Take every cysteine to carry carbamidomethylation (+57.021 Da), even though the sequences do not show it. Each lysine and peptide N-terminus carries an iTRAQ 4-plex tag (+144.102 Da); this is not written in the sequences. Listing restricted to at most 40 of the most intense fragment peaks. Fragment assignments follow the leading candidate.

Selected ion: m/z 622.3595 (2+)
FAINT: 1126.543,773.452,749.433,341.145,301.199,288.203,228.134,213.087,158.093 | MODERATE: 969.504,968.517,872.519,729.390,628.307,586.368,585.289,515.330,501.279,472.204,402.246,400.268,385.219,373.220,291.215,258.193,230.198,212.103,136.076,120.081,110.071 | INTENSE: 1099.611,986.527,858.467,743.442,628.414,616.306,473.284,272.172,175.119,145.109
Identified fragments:
m/z 175.119: y1 +R
m/z 288.203: y2 +L
m/z 402.246: y3 +N
m/z 515.330: y4 +I
m/z 628.414: y5 +I
m/z 743.442: y6 +D
m/z 858.467: y7 +D
m/z 986.527: y8 +Q
m/z 258.193: b1 +I
m/z 501.279: b3 +QD
m/z 616.306: b4 +D
m/z 729.390: b5 +I
m/z 158.093: y1-NH3
m/z 385.219: y3-NH3
m/z 968.517: y8-H2O
m/z 969.504: y8-NH3
m/z 230.198: a1
m/z 473.284: a3
m/z 228.134: int(IN)
m/z 472.204: int(QDDI)
m/z 145.109: cleaved tag
Possible sequences:
* IQDDIINLR	99%
Modified residues: only the fixed ones
Chemical formula: C51[13C]3H94N15[15N]O17
Calculated monoisotopic mass: 1242.7054 Da
Precursor error: -0.8 ppm
Explained intensity: 60%
Bonds covered: 8 of 8
From protein: Coiled-coil domain-containing protein 63 (Ccdc63, Q8CDV6)
Species: Mus musculus
Observed mass: 1242.704 Da
Stretches of unproven order: none

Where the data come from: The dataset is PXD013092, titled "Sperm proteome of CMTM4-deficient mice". The biological source of the sample is Mus musculus. Sample details: material: sperm; itraq mix: Cmtm4 knockout and wild type. Proteins were proteolysed with trypsin. Mass spectrometer used: Q Exactive.